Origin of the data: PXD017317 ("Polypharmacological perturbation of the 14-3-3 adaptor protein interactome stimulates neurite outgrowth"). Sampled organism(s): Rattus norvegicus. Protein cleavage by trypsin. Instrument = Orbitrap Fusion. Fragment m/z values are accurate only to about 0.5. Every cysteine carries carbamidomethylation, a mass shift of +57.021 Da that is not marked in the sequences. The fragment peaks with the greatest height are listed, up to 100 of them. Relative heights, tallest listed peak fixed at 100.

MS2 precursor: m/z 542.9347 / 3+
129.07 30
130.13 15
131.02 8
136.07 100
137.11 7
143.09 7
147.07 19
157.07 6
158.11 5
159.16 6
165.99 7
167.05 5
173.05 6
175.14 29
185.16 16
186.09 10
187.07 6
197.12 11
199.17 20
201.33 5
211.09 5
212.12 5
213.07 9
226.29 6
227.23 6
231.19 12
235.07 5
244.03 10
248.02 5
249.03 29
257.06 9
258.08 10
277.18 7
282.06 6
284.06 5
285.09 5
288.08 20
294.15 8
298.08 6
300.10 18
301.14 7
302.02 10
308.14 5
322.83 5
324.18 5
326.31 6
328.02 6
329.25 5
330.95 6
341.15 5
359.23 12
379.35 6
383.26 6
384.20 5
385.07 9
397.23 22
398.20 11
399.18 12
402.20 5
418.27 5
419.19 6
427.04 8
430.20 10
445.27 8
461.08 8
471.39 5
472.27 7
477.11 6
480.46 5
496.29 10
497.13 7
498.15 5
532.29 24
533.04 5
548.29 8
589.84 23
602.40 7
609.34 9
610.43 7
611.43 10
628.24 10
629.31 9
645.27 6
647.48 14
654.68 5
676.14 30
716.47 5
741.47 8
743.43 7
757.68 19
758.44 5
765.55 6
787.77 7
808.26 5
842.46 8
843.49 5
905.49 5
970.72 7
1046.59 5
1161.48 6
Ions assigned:
| m/z | ion |
|---|---|
| 136.07 | Y immonium |
| 175.14 | y1 |
| 249.03 | a2 |
| 277.18 | b2 |
| 445.27 | y4 |
| 461.08 | y8²⁺ |
| 532.29 | y10²⁺ |
| 589.84 | y11²⁺ |
| 611.43 | b12-H2O²⁺ |
| 628.24 | y6-NH3 |
| 645.27 | y6 |
| 647.48 | y12²⁺ |
| 676.14 | y13²⁺ |
| 757.68 | y14²⁺ |
Putative peptide: LYGDDAAYLAEGGRR
Confidence: 0.99
Modifications: none
Calculated mass: 1625.7798 Da
Precursor mass error: +1.5 ppm
Backbone bonds with an ion: 9 of 14
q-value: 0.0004
Protein: TIAM Rac1 associated GEF 1 (Tiam1, A0ABK0LCY7)
Location: 153-167